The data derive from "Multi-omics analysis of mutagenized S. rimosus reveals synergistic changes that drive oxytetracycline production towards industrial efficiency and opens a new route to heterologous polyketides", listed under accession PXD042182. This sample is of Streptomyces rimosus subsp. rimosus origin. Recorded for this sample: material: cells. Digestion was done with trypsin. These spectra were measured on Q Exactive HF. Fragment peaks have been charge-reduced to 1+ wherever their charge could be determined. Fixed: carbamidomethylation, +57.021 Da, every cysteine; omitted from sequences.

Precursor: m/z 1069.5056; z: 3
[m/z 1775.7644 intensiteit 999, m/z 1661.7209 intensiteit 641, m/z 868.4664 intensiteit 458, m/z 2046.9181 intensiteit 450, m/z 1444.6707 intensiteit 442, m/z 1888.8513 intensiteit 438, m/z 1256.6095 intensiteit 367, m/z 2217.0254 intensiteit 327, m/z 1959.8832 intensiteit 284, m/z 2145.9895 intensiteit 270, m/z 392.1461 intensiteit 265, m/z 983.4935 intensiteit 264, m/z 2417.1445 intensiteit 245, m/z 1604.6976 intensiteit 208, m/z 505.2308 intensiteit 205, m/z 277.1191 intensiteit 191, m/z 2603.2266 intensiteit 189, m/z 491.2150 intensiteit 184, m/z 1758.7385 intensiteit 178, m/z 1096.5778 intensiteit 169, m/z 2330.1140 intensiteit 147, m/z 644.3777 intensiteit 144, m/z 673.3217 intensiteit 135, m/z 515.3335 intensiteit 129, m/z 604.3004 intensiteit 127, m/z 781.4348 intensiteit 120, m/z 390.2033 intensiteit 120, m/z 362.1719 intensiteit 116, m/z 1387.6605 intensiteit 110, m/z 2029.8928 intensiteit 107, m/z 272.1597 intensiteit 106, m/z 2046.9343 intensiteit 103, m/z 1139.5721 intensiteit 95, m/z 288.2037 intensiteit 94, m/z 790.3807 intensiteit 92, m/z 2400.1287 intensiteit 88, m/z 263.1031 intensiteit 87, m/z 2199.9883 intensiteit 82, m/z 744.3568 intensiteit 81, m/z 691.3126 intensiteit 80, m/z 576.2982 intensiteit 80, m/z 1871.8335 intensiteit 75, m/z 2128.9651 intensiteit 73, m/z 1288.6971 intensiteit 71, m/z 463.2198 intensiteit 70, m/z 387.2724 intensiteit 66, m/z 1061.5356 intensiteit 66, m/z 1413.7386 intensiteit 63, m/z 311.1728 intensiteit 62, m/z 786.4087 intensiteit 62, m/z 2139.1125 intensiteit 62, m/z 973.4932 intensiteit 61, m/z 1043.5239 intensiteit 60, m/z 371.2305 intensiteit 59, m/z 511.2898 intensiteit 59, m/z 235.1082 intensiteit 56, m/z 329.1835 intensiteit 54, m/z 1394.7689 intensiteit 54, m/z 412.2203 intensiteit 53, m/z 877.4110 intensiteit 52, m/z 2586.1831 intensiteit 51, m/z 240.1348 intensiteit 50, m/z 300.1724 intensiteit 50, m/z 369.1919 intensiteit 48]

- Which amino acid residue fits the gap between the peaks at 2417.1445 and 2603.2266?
  Subtraction gives 186.0821, which matches the residue mass of tryptophan (W) (186.0793).

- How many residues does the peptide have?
  Peptide length = 28 residues.

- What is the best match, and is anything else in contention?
    VDFELWSLAVSAINGCGMCLDSHEQVLR: very high, 99%

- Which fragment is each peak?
  288.2037: y2+ +LR
387.2724: y3+ +V
515.3335: y4+ +Q
644.3777: y5+ +E
781.4348: y6+ +H
868.4664: y7+ +S
983.4935: y8+ +D
1096.5778: y9+ +L
1256.6095: y10+ +C
1387.6605: y11+ +M
1444.6707: y12+ +G
1604.6976: y13+ +C
1661.7209: y14+ +G
1775.7644: y15+ +N
1888.8513: y16+ +I
1959.8832: y17+ +A
2046.9181: y18+ +S
2145.9895: y19+ +V
2217.0254: y20+ +A
2330.1140: y21+ +L
2417.1445: y22+ +S
2603.2266: y23+ +W
362.1719: b3+ +VDF
491.2150: b4+ +E
604.3004: b5+ +L
790.3807: b6+ +W
877.4110: b7+ +S
1061.5356: b9+ +LA
1758.7385: y15-NH3+
1871.8335: y16-NH3+
2029.8928: y18-NH3+
2128.9651: y19-NH3+
2199.9883: y20-NH3+
2400.1287: y22-NH3+
2586.1831: y23-NH3+
1043.5239: b9-H2O+
1413.7386: b13-H2O+
463.2198: a4+
235.1082: internal DF-CO
263.1031: internal DF
272.1597: internal SLA
277.1191: internal FE
300.1724: internal LW
329.1835: internal AVSA
371.2305: internal SLAV
390.2033: internal FEL
392.1461: internal DFE
505.2308: internal DFEL

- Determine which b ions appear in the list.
  b3, b4, b5, b6, b7 and b9.

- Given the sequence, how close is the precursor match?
  Error in ppm: -1.4 (calculated m/z 1069.5071).